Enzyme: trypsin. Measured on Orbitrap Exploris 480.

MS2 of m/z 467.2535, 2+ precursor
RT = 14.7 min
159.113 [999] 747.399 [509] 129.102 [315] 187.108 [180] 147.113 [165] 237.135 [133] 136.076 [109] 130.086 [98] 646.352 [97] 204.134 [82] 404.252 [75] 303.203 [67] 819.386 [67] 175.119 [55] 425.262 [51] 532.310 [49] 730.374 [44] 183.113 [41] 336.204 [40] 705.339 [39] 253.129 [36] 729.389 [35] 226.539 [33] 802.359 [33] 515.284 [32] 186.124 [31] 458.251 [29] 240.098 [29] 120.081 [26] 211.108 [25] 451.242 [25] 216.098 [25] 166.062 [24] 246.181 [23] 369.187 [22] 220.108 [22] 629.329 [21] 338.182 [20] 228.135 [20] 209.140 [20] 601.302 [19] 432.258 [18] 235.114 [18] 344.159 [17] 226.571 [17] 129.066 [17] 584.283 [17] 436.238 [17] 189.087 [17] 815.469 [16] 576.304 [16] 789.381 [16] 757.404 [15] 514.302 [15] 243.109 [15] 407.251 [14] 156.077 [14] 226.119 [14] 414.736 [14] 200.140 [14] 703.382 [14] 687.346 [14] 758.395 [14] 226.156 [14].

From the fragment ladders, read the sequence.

The neutral mass calculated from the precursor m/z 467.2535 and charge 2+ is 932.492 Da.

Series: y; read from: C-terminus; start: water plus a proton (19.018):
y1 147.113: +128.095 = K
y2 246.181: +99.068 = V
y3 303.203: +57.022 = G
y4 404.252: +101.049 = T
y5 532.310: +128.058 = Q
y6 646.352: +114.042 = N
y7 747.399: +101.047 = T
End of the y ladder to MH+: 186.10 = a gap that may be S + V (this step gives no order)

These steps get as far as (186.10 Da)TNQTGVK, leaving the gaps open.

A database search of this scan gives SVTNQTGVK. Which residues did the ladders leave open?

SV weighs 186.100, for the gap of 186.10.
Total: 932.493 Da calculated, 932.492 Da from the precursor.

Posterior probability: 99%
Annotation: 159.113 is a2, 747.399 is y7, 129.102 is y1-H2O, 187.108 is b2, 147.113 is y1, 130.086 is y1-NH3, 646.352 is y6, 404.252 is y4, 303.203 is y3, 532.310 is y5, 730.374 is y7-NH3, 729.389 is y7-H2O, 515.284 is y5-NH3, 458.251 is parent-H2O(2+), 216.098 is internal-TN, 246.181 is y2, 629.329 is y6-NH3, 344.159 is internal-TNQ, 514.302 is y5-H2O, 243.109 is internal-NQ, 414.736 is y8-H2O(2+)